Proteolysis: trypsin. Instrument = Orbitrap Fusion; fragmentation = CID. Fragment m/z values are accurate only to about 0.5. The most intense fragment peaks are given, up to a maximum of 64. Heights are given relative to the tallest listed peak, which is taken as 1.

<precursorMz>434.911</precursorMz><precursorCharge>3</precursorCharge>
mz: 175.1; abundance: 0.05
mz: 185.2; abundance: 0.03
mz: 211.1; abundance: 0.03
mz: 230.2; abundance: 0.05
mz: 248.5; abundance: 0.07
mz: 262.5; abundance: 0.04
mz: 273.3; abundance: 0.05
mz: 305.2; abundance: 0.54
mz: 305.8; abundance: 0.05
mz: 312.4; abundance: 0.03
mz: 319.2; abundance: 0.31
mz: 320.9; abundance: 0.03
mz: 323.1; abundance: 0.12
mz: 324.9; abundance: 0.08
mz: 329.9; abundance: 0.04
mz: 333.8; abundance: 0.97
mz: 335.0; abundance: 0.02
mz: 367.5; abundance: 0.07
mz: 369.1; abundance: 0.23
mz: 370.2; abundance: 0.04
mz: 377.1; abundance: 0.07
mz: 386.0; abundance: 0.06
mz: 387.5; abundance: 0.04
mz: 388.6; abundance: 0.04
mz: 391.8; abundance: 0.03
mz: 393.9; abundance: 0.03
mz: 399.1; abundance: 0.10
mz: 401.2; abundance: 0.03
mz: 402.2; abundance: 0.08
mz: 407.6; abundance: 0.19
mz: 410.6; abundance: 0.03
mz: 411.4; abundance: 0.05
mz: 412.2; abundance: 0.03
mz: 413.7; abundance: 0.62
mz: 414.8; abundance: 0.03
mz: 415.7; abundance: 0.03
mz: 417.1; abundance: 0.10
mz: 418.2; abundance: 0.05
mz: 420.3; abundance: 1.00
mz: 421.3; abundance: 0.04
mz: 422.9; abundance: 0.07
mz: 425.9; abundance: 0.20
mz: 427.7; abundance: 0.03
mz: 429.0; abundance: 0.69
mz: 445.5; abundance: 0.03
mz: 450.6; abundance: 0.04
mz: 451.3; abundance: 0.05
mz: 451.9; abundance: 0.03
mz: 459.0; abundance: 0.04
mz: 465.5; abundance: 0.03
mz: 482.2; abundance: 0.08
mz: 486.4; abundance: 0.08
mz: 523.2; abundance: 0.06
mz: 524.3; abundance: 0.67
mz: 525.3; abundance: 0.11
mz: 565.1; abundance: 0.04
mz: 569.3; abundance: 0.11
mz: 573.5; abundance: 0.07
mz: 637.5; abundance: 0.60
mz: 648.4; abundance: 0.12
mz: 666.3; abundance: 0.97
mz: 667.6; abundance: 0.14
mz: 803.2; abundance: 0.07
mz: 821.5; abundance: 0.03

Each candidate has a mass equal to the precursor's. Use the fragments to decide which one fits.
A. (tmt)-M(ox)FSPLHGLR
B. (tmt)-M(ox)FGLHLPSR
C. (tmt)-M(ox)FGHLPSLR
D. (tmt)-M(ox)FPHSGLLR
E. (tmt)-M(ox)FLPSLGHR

Option E, (tmt)-M(ox)FLPSLGHR. b and y ion matches: 6 for A, 6 for B, 4 for C, 8 for D and 13 for E.

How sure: 99%
Peak annotations: y6++ at 333.8, y6 at 666.3, precursor-H2O+++ at 429.0, b2 at 524.3, b3 at 637.5, b3++ at 319.2, y3 at 369.1, y5 at 569.3, b2 iso1 at 525.3, y4 at 482.2, b1 at 377.1, y1 at 175.1, y3 iso1 at 370.2, b5 at 821.5